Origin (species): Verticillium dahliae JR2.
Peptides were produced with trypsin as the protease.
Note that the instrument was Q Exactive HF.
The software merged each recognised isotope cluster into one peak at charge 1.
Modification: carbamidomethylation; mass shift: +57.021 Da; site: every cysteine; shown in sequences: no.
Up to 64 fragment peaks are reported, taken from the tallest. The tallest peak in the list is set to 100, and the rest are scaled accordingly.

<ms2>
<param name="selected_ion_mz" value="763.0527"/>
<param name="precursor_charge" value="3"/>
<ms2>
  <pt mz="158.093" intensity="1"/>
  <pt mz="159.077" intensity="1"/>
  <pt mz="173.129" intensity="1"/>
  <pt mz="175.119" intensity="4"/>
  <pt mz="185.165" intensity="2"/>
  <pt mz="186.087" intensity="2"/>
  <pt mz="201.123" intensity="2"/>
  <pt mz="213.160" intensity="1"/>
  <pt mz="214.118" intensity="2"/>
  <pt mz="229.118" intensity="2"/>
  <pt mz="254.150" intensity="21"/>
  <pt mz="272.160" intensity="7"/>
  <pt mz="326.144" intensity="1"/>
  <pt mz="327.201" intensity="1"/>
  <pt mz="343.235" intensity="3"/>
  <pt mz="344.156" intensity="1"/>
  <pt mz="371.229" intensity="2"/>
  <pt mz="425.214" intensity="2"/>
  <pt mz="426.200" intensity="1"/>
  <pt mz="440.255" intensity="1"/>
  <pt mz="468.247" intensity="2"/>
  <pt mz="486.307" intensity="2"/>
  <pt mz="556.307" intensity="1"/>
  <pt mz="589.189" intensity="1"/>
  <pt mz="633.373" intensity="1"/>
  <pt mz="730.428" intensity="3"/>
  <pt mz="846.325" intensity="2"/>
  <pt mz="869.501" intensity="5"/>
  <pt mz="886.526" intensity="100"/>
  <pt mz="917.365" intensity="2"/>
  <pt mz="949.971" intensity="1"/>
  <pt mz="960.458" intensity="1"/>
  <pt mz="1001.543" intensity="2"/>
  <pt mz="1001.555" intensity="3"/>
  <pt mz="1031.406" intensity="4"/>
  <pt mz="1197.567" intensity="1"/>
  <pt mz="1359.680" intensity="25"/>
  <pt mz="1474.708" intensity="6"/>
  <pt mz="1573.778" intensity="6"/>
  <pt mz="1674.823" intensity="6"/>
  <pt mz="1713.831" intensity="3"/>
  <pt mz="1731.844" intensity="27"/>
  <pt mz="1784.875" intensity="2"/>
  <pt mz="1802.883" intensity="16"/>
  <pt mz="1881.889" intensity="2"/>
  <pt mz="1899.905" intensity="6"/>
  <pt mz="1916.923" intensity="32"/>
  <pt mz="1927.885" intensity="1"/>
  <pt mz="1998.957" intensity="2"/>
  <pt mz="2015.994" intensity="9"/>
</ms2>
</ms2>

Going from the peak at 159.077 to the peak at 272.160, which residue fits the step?
Here the gap is 113.083, a match for leucine or isoleucine (L/I) with its residue mass of 113.084.

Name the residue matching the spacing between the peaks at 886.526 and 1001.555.
Between the peaks lies a gap of 115.029, matching aspartate (D), for which the residue mass is 115.027.

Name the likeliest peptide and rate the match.
1. ASLVNAGTVDGWDDPRFPTIR 0.99

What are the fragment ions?
158.093 is y(1)-NH3+ | 159.077 is b(2)+ | 173.129 is int. SL-CO | 175.119 is y(1)+ | 185.165 is int. LV-CO | 186.087 is int. NA | 201.123 is int. SL | 213.160 is int. LV | 214.118 is int. VN | 254.150 is b(3)-H2O+ | 272.160 is b(3)+ | 327.201 is int. LVN | 343.235 is a(4)+ | 344.156 is int. NAGT | 371.229 is b(4)+ | 468.247 is b(5)-NH3+ | 486.307 is y(4)+ | 556.307 is b(6)+ | 633.373 is y(5)+ | 869.501 is y(7)-NH3+ | 886.526 is y(7)+ | 1001.555 is y(8)+ | 1359.680 is y(11)+ | 1474.708 is y(12)+ | 1573.778 is y(13)+ | 1674.823 is y(14)+ | 1713.831 is y(15)-H2O+ | 1731.844 is y(15)+ | 1784.875 is y(16)-H2O+ | 1802.883 is y(16)+ | 1881.889 is b(18)-NH3+ | 1899.905 is y(17)-NH3+ | 1916.923 is y(17)+ | 1998.957 is y(18)-NH3+ | 2015.994 is y(18)+

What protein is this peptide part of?
glutamate--tRNA ligase (BJF96_g6786, A0AA44WE97), residues 364 to 384 (not unique: other genes encoding it, 1).

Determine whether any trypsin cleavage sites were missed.
No cut occurred after R16, so the count is 1.

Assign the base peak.
It is y(7)+ at m/z 886.526: the last 7 residues (PRFPTIR), charge 1+.